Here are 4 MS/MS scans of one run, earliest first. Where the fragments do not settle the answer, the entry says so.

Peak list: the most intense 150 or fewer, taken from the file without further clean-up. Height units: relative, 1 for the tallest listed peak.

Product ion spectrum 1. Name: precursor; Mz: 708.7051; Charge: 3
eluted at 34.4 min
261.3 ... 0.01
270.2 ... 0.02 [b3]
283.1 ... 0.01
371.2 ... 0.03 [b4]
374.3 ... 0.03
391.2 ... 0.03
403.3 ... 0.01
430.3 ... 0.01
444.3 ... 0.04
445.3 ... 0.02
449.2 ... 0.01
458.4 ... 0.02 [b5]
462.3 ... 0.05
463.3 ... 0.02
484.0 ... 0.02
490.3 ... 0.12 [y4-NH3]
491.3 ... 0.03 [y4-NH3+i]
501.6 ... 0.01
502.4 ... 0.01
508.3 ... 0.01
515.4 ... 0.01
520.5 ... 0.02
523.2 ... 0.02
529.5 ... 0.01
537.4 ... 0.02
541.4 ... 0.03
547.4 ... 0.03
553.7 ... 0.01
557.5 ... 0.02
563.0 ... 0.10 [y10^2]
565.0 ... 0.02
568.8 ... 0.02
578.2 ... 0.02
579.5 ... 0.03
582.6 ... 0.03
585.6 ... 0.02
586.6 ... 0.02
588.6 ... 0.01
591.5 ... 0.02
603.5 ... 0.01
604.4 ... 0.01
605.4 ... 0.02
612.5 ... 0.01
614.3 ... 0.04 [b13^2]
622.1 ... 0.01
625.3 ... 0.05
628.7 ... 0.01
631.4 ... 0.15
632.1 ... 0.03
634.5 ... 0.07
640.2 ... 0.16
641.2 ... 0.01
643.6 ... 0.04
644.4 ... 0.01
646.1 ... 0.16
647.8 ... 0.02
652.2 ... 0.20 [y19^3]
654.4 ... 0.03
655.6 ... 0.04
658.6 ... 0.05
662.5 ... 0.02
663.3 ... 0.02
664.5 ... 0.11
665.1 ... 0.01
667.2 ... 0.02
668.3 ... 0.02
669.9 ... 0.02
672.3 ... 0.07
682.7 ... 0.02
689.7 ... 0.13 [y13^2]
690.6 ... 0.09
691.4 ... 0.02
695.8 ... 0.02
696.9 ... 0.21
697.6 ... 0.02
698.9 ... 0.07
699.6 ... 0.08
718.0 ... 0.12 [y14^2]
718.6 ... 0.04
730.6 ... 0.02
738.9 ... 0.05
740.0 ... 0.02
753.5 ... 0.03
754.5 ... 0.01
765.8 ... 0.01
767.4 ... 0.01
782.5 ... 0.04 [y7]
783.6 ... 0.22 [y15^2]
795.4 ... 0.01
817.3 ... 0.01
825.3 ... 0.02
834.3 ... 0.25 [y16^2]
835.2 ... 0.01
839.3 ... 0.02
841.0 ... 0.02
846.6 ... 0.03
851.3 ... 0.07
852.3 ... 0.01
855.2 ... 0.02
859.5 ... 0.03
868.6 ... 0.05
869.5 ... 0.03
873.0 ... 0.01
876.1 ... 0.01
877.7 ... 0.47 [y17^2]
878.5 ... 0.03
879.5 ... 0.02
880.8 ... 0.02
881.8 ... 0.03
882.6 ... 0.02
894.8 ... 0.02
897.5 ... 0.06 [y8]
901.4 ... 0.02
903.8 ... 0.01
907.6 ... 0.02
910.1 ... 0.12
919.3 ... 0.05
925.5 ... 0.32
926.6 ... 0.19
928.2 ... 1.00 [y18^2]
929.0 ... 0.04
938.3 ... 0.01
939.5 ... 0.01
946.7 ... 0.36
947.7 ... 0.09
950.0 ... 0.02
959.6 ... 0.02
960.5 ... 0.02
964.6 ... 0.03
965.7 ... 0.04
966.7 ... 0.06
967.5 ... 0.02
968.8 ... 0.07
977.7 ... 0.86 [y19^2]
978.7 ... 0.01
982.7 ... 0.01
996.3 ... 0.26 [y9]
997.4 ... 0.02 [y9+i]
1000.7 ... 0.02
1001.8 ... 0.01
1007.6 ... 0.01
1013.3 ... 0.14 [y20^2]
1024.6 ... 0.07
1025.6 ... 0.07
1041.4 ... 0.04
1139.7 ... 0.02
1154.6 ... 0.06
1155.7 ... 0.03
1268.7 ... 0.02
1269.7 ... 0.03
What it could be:
1) VAVTSTMGPGVKVDSSTFNVK (confident)
PTMs: none; Mass error: +0.1 ppm; Share of listed intensity explained: 45%; Organism: Bacillus subtilis; Cleavage: one end was not made by the enzyme

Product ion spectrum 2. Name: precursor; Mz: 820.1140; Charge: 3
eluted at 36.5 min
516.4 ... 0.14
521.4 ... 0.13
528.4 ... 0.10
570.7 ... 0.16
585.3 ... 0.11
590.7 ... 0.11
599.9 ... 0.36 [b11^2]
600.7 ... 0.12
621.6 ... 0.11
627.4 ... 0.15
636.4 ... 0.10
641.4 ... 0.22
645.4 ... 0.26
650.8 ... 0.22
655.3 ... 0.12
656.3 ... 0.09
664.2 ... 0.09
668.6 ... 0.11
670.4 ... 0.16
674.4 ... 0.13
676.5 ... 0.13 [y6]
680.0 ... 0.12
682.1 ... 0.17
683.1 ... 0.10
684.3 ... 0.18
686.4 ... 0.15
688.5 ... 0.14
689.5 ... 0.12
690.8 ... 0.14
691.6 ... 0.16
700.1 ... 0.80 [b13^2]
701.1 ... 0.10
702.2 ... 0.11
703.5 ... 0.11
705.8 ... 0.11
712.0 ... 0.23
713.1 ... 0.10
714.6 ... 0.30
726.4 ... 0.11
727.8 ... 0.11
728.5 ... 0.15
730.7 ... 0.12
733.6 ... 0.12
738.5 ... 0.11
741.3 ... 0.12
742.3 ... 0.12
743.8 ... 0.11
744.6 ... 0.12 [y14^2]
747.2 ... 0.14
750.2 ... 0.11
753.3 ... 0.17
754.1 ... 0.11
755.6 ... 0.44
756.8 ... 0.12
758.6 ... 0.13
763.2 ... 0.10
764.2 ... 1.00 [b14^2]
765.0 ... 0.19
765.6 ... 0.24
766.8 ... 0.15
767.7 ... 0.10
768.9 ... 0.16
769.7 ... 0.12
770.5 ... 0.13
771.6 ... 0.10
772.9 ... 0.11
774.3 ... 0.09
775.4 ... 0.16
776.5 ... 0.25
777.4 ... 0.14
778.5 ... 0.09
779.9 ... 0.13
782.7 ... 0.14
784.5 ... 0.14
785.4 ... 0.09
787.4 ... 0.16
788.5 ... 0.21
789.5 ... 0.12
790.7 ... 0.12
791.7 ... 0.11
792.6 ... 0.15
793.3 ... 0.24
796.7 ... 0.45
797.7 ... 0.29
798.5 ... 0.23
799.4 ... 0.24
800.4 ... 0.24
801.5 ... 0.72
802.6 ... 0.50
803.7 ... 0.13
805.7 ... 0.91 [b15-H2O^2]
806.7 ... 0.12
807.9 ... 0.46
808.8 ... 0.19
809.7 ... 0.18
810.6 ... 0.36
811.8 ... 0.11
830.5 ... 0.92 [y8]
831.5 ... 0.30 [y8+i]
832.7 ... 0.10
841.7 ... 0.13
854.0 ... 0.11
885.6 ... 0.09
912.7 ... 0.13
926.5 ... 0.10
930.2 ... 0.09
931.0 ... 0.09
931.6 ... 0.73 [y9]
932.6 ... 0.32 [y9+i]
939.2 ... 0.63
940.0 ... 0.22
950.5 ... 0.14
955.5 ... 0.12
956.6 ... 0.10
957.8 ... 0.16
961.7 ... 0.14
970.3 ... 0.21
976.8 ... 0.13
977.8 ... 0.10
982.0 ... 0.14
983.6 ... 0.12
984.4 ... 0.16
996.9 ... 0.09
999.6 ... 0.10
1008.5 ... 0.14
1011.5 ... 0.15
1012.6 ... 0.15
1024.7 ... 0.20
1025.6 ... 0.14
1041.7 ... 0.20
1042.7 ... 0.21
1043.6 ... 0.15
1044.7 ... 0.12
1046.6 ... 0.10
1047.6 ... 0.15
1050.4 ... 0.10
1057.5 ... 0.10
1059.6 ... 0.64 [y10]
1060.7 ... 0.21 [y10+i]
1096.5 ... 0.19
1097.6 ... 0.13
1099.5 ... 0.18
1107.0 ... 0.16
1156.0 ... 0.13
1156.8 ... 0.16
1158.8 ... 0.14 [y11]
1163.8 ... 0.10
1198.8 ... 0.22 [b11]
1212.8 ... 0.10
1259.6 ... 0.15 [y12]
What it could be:
1) SLLGKKVDEEVTVQTPGGEMLVK picked at isotope +1 (confident)
PTMs: none; Share of listed intensity explained: 24%; Organism: Bacillus subtilis

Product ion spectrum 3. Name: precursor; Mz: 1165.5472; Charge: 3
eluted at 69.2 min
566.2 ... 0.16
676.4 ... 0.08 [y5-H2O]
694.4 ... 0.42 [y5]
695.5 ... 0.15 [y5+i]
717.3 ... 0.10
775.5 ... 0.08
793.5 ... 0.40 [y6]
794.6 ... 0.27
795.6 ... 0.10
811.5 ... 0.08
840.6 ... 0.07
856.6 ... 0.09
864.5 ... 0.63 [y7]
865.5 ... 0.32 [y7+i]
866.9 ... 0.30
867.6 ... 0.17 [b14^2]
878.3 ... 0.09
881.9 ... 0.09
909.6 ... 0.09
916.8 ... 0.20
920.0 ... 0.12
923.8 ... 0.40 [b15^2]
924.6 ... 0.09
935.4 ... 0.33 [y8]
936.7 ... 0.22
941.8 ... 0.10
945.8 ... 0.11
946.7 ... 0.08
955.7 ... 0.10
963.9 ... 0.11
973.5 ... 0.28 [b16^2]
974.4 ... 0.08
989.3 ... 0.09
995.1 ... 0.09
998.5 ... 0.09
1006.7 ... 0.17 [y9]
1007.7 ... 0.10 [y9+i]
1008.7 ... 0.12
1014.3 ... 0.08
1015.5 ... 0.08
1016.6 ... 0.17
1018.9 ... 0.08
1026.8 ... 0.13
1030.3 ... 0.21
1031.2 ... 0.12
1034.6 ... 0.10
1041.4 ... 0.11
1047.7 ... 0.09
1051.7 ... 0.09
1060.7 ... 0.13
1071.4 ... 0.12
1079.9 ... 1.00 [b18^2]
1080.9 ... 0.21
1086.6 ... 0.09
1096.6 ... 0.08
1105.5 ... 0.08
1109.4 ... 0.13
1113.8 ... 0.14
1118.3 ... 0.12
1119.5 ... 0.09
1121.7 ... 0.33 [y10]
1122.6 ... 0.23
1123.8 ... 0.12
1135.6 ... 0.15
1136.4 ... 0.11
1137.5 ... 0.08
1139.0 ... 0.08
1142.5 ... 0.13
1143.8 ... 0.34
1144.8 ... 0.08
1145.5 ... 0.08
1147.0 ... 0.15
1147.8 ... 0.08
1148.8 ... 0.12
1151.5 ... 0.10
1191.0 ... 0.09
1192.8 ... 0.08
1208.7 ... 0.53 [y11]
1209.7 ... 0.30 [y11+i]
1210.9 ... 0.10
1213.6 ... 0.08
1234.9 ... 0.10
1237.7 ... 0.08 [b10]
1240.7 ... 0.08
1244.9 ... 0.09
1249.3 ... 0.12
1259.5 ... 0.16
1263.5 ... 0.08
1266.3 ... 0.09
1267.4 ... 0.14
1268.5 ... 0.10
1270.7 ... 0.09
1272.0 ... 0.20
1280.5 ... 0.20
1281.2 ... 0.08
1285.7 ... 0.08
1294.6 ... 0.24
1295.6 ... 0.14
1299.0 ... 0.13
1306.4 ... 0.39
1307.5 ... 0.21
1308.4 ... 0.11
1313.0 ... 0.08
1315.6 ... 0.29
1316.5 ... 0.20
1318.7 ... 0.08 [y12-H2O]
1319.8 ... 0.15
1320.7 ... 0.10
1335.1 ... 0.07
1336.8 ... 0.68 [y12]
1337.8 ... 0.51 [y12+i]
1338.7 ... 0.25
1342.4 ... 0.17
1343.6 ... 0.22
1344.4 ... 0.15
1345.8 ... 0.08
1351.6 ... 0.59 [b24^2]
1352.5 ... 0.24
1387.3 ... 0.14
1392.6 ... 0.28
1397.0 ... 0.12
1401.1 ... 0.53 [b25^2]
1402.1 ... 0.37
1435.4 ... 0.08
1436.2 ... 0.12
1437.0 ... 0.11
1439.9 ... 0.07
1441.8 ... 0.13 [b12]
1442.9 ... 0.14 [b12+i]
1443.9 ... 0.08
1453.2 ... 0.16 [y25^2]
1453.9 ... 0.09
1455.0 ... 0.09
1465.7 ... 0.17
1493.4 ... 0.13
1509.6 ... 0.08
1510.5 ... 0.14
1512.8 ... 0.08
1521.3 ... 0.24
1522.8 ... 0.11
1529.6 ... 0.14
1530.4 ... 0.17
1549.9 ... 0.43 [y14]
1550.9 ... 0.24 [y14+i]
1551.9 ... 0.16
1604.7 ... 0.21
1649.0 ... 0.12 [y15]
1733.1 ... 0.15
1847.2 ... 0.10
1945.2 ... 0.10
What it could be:
1) LAYEINDFRDGFYQ(+0.98)IVNVQSDAAAVQEFDR (possible)
2) LAYEIN(+0.98)DFRDGFYQIVNVQSDAAAVQEFDR (unlikely)
3) LAYEINDFRDGFYQIVNVQ(+0.98)SDAAAVQEFDR (unlikely)
4) LAYEINDFR(+0.98)DGFYQIVNVQSDAAAVQEFDR (unlikely)
The site of the modification is ambiguous.
Organism: Bacillus subtilis

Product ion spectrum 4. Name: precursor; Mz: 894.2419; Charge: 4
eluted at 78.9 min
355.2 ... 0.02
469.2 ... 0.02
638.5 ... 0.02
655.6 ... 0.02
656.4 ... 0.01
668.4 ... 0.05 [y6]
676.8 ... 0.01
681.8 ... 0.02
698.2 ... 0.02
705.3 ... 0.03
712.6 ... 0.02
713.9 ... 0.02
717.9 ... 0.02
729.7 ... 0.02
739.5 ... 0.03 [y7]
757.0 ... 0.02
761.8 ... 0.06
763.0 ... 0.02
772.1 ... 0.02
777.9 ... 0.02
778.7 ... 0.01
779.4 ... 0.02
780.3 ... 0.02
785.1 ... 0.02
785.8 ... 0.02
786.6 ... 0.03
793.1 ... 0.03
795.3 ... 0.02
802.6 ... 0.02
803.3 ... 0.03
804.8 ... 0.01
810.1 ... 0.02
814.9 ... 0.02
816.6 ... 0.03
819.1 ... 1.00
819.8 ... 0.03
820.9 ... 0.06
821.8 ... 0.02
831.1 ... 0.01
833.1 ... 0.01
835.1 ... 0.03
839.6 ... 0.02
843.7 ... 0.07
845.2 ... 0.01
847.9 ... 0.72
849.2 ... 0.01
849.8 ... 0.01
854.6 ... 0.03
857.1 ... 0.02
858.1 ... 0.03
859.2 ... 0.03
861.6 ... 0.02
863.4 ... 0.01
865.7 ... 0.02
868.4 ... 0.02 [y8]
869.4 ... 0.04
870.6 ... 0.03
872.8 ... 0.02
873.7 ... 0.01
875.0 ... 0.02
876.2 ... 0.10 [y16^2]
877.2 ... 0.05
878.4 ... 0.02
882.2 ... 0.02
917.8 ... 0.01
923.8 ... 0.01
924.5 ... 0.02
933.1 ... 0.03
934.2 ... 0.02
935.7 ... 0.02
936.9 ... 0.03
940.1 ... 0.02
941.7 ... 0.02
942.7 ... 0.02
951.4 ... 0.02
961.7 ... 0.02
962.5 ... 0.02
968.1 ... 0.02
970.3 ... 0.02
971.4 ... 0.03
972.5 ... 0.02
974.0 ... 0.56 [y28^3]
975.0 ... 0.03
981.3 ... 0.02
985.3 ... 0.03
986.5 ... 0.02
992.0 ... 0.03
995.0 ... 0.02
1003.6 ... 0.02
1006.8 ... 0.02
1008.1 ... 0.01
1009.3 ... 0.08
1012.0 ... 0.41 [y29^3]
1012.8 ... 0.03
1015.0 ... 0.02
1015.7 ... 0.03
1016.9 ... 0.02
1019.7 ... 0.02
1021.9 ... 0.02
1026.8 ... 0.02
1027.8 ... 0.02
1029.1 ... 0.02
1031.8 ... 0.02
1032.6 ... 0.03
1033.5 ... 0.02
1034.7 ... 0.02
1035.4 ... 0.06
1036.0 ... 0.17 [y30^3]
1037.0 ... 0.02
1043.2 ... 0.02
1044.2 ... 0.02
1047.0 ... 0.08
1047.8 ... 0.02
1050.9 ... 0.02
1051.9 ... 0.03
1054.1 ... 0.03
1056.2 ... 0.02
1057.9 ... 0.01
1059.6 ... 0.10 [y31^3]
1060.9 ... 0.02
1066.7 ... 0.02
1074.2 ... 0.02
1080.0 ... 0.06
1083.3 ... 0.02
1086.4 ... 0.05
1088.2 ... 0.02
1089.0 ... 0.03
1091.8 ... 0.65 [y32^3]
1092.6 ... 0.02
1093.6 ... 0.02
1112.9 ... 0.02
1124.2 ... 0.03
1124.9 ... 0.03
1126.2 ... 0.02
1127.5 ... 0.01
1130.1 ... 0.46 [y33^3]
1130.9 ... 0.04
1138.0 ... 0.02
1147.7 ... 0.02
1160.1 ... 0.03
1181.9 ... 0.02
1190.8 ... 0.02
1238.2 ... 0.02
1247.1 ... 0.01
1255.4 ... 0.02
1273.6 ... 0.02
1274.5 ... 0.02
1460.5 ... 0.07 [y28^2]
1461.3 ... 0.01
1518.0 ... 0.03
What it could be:
1) SVDPAANPYLALSVLLAAGLDGIKN(+0.98)KLEAPAPIDR (unlikely)
2) SVDPAANPYLALSVLLAAGLDGIKNKLEAPAPIDR picked at isotope +1 (unlikely)
3) SVDPAAN(+0.98)PYLALSVLLAAGLDGIKNKLEAPAPIDR (unlikely)

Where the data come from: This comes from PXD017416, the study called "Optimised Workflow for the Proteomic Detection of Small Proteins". Derived from Bacillus subtilis subsp. subtilis str. 168. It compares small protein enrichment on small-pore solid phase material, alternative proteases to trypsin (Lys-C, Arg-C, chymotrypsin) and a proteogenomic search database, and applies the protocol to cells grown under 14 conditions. Sample details: strain: 168 trp+; material: cells (intracellular proteins); extract: Arg-C digest; method: LTQ Orbitrap Elite, CID. Peptides were produced with trypsin as the protease. Peptide fragmentation: CID. The fragment scans are low resolution (about ±0.5 m/z).